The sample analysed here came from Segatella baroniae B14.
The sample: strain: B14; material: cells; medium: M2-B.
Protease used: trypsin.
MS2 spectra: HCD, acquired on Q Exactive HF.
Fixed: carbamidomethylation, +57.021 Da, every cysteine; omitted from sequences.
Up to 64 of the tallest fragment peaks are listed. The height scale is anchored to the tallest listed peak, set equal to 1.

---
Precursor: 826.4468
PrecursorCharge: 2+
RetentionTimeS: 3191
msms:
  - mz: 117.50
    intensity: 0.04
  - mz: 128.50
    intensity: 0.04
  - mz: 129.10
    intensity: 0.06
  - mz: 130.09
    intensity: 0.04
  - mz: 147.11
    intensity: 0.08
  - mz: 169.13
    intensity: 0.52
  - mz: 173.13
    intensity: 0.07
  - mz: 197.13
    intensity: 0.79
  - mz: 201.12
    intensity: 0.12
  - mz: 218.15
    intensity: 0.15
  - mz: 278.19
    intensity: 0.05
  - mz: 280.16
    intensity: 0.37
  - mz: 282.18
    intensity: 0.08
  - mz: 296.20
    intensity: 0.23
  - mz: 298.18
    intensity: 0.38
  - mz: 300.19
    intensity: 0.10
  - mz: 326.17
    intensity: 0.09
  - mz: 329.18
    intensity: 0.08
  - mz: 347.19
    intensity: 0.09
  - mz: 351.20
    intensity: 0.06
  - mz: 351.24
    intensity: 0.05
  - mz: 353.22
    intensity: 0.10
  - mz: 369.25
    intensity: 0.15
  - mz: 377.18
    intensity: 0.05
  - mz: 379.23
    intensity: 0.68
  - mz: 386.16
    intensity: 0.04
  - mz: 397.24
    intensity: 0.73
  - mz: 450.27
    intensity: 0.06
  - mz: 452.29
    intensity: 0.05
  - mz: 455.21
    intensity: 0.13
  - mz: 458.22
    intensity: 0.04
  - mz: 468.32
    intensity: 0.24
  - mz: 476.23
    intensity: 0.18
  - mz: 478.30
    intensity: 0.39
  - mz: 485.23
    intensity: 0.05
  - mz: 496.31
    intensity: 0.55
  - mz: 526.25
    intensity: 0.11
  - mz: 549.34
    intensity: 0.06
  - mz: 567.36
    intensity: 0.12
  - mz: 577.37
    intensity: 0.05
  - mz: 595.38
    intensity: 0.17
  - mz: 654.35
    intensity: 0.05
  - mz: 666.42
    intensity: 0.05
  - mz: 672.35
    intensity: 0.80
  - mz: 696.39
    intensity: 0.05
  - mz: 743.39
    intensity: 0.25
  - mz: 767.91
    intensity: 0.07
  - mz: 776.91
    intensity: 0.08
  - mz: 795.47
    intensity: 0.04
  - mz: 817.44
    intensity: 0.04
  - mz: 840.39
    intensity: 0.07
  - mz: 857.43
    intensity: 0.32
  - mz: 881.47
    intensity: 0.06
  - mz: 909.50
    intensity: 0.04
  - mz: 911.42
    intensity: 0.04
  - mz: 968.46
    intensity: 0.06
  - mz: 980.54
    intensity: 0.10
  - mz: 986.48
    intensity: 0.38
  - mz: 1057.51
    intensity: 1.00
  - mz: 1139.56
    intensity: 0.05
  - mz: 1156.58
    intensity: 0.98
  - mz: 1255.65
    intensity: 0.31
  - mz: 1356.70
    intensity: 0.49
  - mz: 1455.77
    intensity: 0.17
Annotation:
147.11	y1 +K
218.15	y2 +A
347.19	y3 +E
476.23	y4 +E
672.35	y6 +PV
743.39	y7 +A
857.43	y8 +N
986.48	y9 +E
1057.51	y10 +A
1156.58	y11 +V
1255.65	y12 +V
1356.70	y13 +T
1455.77	y14 +V
776.91	y15 2+ +P
197.13	b2 +VP
296.20	b3 +V
397.24	b4 +T
496.31	b5 +V
595.38	b6 +V
666.42	b7 +A
909.50	b9 +EN
980.54	b10 +A
129.10	y1-H2O
130.09	y1-NH3
201.12	y2-NH3
329.18	y3-H2O
458.22	y4-H2O
654.35	y6-H2O
968.46	y9-H2O
485.23	y9-NH3 2+
1139.56	y11-NH3
767.91	y15-H2O 2+
278.19	b3-H2O
379.23	b4-H2O
478.30	b5-H2O
577.37	b6-H2O
169.13	a2
369.25	a4
468.32	a5
817.44	precursor-H2O 2+
280.16	int. PVT-H2O
282.18	int. VTV-H2O
298.18	int. PVT
300.19	int. VTV
326.17	int. PVE
386.16	int. AENA
455.21	int. PVEE
526.25	int. PVEEA
Best hit: VPVTVVAENAPVEEAK (very high)
Formula: C73H122N18O25; Calculated mass: 1650.8829 Da; Intensity explained: 92%; From protein: Large ribosomal subunit protein bL9 (rplI, D8DYP3); Protein positions: 139-154; Precursor neutral mass: 1650.879 Da; Residues whose order the peaks leave open: P11-V12